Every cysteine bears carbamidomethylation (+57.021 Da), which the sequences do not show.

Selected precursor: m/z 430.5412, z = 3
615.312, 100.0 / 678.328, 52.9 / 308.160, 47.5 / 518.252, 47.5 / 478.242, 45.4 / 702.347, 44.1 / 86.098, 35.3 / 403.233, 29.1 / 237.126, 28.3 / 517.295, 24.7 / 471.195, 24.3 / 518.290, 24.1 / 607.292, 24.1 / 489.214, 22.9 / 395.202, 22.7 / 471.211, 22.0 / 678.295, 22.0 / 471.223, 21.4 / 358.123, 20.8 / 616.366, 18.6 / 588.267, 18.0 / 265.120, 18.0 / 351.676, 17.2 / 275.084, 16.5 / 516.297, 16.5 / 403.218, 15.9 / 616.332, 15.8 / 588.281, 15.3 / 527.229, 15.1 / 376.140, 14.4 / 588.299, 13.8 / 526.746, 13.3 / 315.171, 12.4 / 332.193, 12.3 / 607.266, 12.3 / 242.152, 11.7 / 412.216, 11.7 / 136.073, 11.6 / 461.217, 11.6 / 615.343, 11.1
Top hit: NCTIVSPDAGGAK (prob. 99%)
Chemical formula: C52H88N16O20S | Intensity explained: 47% | Bonds covered: 7 of 12 | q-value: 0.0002 | Protein match: Ribose-phosphate pyrophosphokinase 1 (PRPS1, P60891) | Residues: 164-176 | Measured neutral mass: 1288.602 Da | Order not shown by the fragments: N1-C2, T3-I4, G10-K13
Fragment annotation:
615.312, 100.0 y7 / 678.328, 52.9 ? / 308.160, 47.5 y7²⁺ / 518.252, 47.5 y6 / 478.242, 45.4 ? / 702.347, 44.1 y8 / 86.098, 35.3 immonium L/I / 403.233, 29.1 y5 / 237.126, 28.3 ? / 517.295, 24.7 ? / 471.195, 24.3 b4-H2O / 518.290, 24.1 ? / 607.292, 24.1 ? / 489.214, 22.9 b4 / 395.202, 22.7 ? / 471.211, 22.0 ? / 678.295, 22.0 ? / 471.223, 21.4 ? / 358.123, 20.8 b3-H2O / 616.366, 18.6 ? / 588.267, 18.0 ? / 265.120, 18.0 ? / 351.676, 17.2 y8²⁺ / 275.084, 16.5 b2 / 516.297, 16.5 ? / 403.218, 15.9 ? / 616.332, 15.8 ? / 588.281, 15.3 b5 / 527.229, 15.1 ? / 376.140, 14.4 ? / 588.299, 13.8 ? / 526.746, 13.3 ? / 315.171, 12.4 y4-NH3 / 332.193, 12.3 y4 / 607.266, 12.3 ? / 242.152, 11.7 ? / 412.216, 11.7 ? / 136.073, 11.6 ? / 461.217, 11.6 a4 / 615.343, 11.1 ?

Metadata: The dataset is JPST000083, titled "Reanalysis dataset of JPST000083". The sample was sourced from Homo sapiens. Conditions of this sample: strain: 414C2 induced pluripotent stem cell line; material: cells. Enzyme used for proteolysis: trypsin. The spectra were recorded on TripleTOF 5600.